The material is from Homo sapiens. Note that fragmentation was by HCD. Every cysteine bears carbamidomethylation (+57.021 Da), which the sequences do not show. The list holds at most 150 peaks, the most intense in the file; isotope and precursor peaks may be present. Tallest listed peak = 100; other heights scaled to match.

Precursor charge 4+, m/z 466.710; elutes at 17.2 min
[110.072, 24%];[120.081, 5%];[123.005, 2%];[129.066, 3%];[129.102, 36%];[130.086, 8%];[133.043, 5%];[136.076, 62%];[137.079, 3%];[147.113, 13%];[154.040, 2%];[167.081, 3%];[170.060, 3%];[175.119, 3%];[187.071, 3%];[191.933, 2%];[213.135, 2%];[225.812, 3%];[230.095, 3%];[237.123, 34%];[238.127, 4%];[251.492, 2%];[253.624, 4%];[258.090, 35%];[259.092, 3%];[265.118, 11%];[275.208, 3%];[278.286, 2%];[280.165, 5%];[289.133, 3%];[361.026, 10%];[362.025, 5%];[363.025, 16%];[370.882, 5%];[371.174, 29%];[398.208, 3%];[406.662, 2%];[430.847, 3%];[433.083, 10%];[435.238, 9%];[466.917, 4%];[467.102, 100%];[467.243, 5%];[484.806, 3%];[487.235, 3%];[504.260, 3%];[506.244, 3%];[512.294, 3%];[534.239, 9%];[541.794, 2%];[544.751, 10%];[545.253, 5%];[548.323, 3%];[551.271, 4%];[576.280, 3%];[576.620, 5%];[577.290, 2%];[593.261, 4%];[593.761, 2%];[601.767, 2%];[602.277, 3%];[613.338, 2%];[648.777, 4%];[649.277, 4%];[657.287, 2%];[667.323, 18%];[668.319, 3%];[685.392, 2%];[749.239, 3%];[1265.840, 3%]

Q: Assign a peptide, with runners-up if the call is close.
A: PCLYQNGGCEHICKK
Match confidence: 90%

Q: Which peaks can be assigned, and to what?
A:
- y1, 147.113
- y2, 275.208
- y3, 435.238
- y4, 548.323
- y9^2, 544.751
- y10^2, 601.767
- b2, 258.090
- b3, 371.174
- b4, 534.239
- y1-H2O, 129.102
- y1-NH3, 130.086
- y10-NH3^2, 593.261
- y11-NH3^2, 657.287
- a2, 230.095
- a4, 506.244
- int. CK, 289.133
- Imm-H, 110.072
- Imm-C(cam), 133.043
- Imm-Y, 136.076
- Imm-Y iso1, 137.079
- b2 iso1, 259.092
- y9^2 iso1, 545.253
- y10-NH3^2 iso1, 593.761

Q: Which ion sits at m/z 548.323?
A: The signal at m/z 548.323 is annotated y4: the last 4 residues (ICKK), charge 1+.

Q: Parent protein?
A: Pro-epidermal growth factor (EGF, P01133), residues 744 to 758.